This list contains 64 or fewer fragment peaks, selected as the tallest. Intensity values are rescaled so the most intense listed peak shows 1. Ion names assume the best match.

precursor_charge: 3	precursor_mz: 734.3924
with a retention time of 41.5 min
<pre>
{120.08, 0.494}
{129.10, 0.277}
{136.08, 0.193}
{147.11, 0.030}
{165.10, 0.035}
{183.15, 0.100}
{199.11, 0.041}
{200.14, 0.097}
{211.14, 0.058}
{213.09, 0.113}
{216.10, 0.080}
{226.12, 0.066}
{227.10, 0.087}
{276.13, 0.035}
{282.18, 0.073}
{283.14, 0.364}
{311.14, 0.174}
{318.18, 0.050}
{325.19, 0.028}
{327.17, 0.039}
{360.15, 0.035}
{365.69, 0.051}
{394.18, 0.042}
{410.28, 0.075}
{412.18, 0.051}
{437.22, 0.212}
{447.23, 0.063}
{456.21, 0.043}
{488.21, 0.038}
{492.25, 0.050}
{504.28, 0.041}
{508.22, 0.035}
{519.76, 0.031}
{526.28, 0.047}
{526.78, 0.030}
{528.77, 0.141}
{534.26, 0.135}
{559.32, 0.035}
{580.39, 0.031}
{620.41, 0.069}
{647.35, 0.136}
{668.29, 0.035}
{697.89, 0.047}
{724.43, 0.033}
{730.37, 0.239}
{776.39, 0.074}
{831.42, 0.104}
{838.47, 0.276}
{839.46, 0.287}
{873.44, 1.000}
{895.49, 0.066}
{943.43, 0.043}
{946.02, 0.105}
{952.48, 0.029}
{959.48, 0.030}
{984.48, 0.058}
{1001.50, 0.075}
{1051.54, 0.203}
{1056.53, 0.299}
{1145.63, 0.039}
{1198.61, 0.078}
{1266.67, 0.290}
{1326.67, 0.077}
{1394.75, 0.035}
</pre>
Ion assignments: 147.11 (y(1)) | 318.18 (y(3)) | 504.28 (y(5)) | 730.37 (y(7)) | 365.69 (y(7) 2+) | 831.42 (y(8)) | 959.48 (y(9)) | 1056.53 (y(10)) | 528.77 (y(10) 2+) | 1266.67 (y(12)) | 1394.75 (y(13)) | 697.89 (y(13) 2+) | 838.47 (y(16) 2+) | 895.49 (y(17) 2+) | 946.02 (y(18) 2+) | 311.14 (b(2)) | 412.18 (b(3)) | 1145.63 (b(10)) | 129.10 (y(1)-H2O) | 519.76 (y(10)-H2O 2+) | 394.18 (b(3)-H2O) | 508.22 (b(4)-H2O) | 283.14 (a(2)) | 183.15 (internal PI-CO) | 199.11 (internal TP) | 200.14 (internal AK) | 211.14 (internal PI) | 216.10 (internal TN) | 226.12 (internal PQ) | 227.10 (internal PE) | 282.18 (internal PIA) | 325.19 (internal NPI) | 327.17 (internal PQT) | 410.28 (internal PIAK) | 456.21 (internal QTPE) | 620.41 (internal PIAKPI) | 120.08 (imm. F) | 136.08 (imm. Y)
First choice: FYTNPIAKPIPQTPESVGNK
Estimated probability: 0.99
Modified residues: none
Precursor mass error: +1.2 ppm
Matched intensity: 59%
Organism: Mus musculus
Precursor neutral mass: 2200.155 Da
Order not fixed by the main ion series: F1-Y2, P5-A7, P9-I10, P14-E15, S16-V17, G18-N19
Likely co-fragmented peptide: VGVKPVGSDPDFQPELSGAGSR, charge 3, m/z 733.71; its peaks: 447.23 (y(5)) | 534.26 (y(6)) | 647.35 (y(7)) | 724.43 (b(8)) | 776.39 (y(8)) | 839.46 (b(9)) | 873.44 (y(9)) | 1001.50 (y(10)) | 1051.54 (b(11)) | 1198.61 (b(12)) | 1326.67 (b(13))

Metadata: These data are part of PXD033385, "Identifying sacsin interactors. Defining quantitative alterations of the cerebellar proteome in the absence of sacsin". The study covers Homo sapiens and Mus musculus. Sample conditions: strain: C57BL/6; material: cerebellum; genotype: wild type; extract: whole tissue lysate (8 M urea); method: Orbitrap Exploris 480. Cleaved with trypsin. Ion dissociation was performed by HCD.